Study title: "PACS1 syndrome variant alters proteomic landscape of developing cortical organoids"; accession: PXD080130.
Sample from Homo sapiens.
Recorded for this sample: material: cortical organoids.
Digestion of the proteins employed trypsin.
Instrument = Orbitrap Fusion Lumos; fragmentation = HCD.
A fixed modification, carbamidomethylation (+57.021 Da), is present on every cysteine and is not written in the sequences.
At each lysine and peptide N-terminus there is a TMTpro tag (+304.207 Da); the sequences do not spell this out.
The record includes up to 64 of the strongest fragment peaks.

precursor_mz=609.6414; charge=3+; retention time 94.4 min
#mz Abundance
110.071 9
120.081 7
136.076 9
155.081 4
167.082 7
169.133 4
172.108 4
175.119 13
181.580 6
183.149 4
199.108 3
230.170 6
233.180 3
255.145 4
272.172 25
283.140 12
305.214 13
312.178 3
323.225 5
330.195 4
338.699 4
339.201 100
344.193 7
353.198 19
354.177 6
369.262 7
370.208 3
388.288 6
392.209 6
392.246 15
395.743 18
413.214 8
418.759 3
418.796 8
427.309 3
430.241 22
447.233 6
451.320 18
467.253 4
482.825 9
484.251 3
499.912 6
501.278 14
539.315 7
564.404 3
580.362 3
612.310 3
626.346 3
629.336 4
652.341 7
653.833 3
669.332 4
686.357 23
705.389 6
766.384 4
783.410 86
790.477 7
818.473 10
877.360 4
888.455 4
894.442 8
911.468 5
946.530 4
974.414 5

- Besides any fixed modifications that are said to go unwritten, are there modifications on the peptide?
  Yes, this peptide carries phosphorylation on S3.

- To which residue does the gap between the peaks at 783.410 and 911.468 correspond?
  The spacing of 128.058 matches glutamine (Q), whose residue mass is 128.059.

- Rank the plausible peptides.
  SFS[Phospho]PLQPGQAPTGR (prob. 0.99)

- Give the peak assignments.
  PLQ internal (339.201), y(8) (783.410), y(7) (686.357), y(4) (430.241), b(1) (392.246), y(5) (501.278), y(1) (175.119), cleaved tag (305.214), QPG internal (283.140), b(5)-98 (818.473), y(9)-17 (894.442), y(4)-17 (413.214), b(2) (539.315), imm. F (120.081), y(9)-18(2+) (447.233), y(8)(2+) (392.209), b(4)-98 (705.389), PGQA internal (354.177), y(9) (911.468), y(8)-17 (766.384), b(6)-98 (946.530), y(6) (629.336), y(7)-17 (669.332), PG internal (155.081), PT internal (199.108), y(6)-17 (612.310), y(5)-17 (484.251)

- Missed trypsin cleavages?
  No missed sites.

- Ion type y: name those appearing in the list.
  y1, y4, y5, y6, y7, y8 and y9.